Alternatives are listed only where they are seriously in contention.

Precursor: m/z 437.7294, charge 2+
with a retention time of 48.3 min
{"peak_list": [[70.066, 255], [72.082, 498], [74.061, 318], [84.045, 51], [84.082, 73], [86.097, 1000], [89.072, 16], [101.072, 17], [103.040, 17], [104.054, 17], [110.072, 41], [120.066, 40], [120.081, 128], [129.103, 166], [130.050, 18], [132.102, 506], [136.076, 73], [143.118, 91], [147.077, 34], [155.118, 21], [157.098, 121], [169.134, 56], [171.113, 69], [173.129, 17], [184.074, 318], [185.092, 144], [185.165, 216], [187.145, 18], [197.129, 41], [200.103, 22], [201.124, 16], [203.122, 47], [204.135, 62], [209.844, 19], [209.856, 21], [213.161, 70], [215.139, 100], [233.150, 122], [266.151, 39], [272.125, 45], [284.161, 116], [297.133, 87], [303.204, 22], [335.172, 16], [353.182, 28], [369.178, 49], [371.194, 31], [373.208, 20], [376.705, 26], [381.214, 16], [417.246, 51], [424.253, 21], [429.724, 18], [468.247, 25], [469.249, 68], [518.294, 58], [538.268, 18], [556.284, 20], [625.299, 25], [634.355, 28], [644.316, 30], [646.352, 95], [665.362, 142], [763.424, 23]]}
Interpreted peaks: y1 +L 132.102, y2 +T 233.150, b2 +SP 185.092, b3 +S 272.125, b4 +P 369.178, b5 +V 468.247, y2-H2O 215.139, a2 157.098, internal PV-CO 169.134, internal PV 197.129, internal SPV-H2O 266.151, internal SPV 284.161, internal SPVS 371.194, internal PSPV 381.214, imm P 70.066, imm V 72.082, imm T 74.061, imm L/I 86.097
Potential peptides:
- SPSPVSSTL - moderate
- SPVSSPSLT - very low
Different peptides fit this precursor.

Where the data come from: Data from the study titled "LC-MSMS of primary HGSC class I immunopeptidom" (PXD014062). Sample: Homo sapiens. Sample details: material: ovarian tumor tissue; clinical group: high-grade serous ovarian carcinoma; extract: MHC class I immunoprecipitated peptides (W6/32). Enzyme: none (no digestion step). The mass spectrometer was Q Exactive HF.